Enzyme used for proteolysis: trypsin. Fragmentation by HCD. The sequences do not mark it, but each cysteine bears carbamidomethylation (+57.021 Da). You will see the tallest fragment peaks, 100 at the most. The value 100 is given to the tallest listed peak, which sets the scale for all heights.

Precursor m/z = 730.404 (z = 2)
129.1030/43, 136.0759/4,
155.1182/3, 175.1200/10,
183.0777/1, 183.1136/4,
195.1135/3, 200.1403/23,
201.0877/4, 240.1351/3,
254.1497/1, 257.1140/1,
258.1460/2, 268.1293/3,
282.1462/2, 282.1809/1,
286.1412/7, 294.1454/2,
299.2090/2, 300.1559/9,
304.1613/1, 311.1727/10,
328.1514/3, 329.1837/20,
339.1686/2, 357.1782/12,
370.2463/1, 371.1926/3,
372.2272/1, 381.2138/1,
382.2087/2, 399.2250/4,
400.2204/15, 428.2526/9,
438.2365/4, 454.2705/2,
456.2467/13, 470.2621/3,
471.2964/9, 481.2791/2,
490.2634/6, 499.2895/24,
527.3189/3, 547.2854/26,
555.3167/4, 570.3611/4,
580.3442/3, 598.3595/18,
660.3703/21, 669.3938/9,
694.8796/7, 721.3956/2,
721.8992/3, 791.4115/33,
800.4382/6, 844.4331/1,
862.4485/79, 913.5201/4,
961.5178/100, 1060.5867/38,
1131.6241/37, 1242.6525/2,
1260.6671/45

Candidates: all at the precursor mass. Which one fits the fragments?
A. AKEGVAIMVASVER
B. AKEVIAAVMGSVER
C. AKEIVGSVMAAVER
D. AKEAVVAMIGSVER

(D)
b and y ions that find a matching peak: 12 for A, 11 for B, 9 for C and 20 for D.

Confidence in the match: almost certain, 99%
Peak labels: [(175.1200, "y1"), (304.1613, "y2"), (490.2634, "y4"), (547.2854, "y5"), (660.3703, "y6"), (791.4115, "y7"), (862.4485, "y8"), (961.5178, "y9"), (1060.5867, "y10"), (1131.6241, "y11"), (1260.6671, "y12"), (694.8796, "y13++"), (200.1403, "b2"), (329.1837, "b3"), (400.2204, "b4"), (499.2895, "b5"), (598.3595, "b6"), (669.3938, "b7"), (800.4382, "b8"), (913.5201, "b9"), (844.4331, "y8-H2O"), (1242.6525, "y12-H2O"), (183.1136, "b2-NH3"), (311.1727, "b3-H2O"), (382.2087, "b4-H2O"), (481.2791, "b5-H2O"), (580.3442, "b6-H2O"), (372.2272, "a4"), (471.2964, "a5"), (570.3611, "a6"), (721.3956, "precursor-H2O++"), (183.0777, "internal EA-H2O"), (201.0877, "internal EA"), (240.1351, "internal KE-H2O"), (258.1460, "internal KE"), (282.1462, "internal EAV-H2O"), (300.1559, "internal EAV"), (399.2250, "internal EAVV"), (428.2526, "internal KEAV"), (721.8992, "precursor-H2O++ M+1")]